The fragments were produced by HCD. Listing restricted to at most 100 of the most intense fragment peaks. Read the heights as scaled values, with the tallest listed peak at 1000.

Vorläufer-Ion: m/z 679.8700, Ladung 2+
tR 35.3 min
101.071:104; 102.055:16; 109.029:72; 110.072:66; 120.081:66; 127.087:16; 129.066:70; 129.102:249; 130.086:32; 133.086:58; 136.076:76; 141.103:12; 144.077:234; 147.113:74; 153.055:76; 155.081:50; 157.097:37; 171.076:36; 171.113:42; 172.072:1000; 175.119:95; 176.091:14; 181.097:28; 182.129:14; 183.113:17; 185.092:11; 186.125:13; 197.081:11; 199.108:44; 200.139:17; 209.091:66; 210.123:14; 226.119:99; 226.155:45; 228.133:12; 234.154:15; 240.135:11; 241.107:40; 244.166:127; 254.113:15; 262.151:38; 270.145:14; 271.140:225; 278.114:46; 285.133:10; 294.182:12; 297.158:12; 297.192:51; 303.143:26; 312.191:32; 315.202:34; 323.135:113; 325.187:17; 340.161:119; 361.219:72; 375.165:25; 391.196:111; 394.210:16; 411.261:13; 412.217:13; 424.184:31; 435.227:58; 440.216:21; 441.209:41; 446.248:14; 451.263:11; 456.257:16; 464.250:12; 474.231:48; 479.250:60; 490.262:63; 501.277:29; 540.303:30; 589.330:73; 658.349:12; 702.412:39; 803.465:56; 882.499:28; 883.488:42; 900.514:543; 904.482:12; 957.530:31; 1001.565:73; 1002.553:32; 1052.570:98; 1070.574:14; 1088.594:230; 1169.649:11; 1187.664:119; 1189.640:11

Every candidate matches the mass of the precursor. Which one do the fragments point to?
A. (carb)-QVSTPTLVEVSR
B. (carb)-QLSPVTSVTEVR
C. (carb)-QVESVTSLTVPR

(carb)-QVSTPTLVEVSR, option A. The matched b and y ions number 13 for A, 3 for B and 5 for C.

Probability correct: 99%
Matched peaks: 175.12 y1, 262.15 y2, 361.22 y3, 490.26 y4, 589.33 y5, 702.41 y6, 803.47 y7, 900.51 y8, 1001.57 y9, 1088.59 y10, 1187.66 y11, 172.07 b1, 271.14 b2, 882.50 y8-H2O, 883.49 y8-NH3, 1169.65 y11-H2O, 254.11 b2-NH3, 340.16 b3-H2O, 441.21 b4-H2O, 144.08 a1, 171.11 int(TP-CO), 181.10 int(TP-H2O), 199.11 int(TP), 294.18 int(PTL-H2O), 312.19 int(PTL), 411.26 int(PTLV), 540.30 int(PTLVE), 101.07 immonium Q, 102.06 immonium E